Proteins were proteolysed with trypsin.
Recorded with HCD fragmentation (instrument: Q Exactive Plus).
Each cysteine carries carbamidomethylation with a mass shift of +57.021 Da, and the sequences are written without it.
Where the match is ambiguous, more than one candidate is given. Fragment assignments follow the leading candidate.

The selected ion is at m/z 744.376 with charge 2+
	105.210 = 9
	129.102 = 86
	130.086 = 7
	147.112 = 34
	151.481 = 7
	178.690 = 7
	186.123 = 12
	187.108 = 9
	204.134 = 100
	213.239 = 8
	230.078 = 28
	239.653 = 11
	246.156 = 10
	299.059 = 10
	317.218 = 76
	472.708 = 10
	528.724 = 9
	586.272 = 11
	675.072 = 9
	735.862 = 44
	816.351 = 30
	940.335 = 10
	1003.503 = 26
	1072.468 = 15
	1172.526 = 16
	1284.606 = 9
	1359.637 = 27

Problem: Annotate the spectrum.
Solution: 129.10 y1-H2O | 130.09 y1-NH3 | 147.11 y1 | 186.12 y2-H2O | 187.11 y2-NH3 | 204.13 y2 | 317.22 y3 | 472.71 b8^2 | 586.27 b10^2 | 735.86 precursor-NH3^2 | 816.35 b7 | 1003.50 y9 | 1072.47 b9 | 1284.61 b11 | 1359.64 y12

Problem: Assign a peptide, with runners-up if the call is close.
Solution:
#1 KNNQESDQQVLGK | near certain, 99%

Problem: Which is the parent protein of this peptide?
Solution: proline--tRNA ligase (GL50803_0015983, A8BR89, Giardia intestinalis), residues 336 to 348.

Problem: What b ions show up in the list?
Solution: b7, b8, b9, b10 and b11.

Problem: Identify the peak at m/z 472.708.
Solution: m/z 472.708 is labelled b8^2, which refers to the first 8 residues (KNNQESDQ), charge 2+.